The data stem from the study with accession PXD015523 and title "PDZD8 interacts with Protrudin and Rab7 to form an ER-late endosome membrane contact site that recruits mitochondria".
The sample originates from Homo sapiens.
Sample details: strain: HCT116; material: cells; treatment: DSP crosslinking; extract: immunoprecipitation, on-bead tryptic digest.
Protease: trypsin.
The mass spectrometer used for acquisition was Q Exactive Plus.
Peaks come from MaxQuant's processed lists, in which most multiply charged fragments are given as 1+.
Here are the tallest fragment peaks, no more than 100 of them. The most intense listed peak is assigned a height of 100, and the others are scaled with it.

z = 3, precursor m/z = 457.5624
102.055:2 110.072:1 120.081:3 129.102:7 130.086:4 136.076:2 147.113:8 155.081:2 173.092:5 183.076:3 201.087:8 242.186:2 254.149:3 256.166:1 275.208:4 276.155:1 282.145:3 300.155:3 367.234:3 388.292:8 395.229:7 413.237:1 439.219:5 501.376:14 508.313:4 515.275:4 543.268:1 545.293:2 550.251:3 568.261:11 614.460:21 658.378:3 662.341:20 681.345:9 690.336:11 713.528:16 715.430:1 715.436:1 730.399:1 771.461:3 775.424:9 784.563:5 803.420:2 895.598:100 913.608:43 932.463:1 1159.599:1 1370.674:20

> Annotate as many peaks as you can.
147.113 (y1 +K), 276.155 (y2 +E), 439.219 (y3 +Y), 568.261 (y4 +E), 681.345 (y5 +I), 543.268 (b5), 690.336 (b6 +F), 803.420 (b7 +I), 932.463 (b8 +E), 129.102 (y1-H2O), 130.086 (y1-NH3), 550.251 (y4-H2O), 515.275 (a5), 662.341 (a6), 775.424 (a7), 1370.674 (p), 102.055 (Imm-E), 110.072 (Imm-H), 120.081 (Imm-F), 136.076 (Imm-Y)

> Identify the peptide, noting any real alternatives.
  HKGYGFIEYEK [0.99]

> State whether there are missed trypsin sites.
The enzyme failed to cut after K2, giving a count of 1.

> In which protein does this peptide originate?
Poly(U)-binding-splicing factor PUF60 (PUF60, Q9UHX1), residues 266 to 276.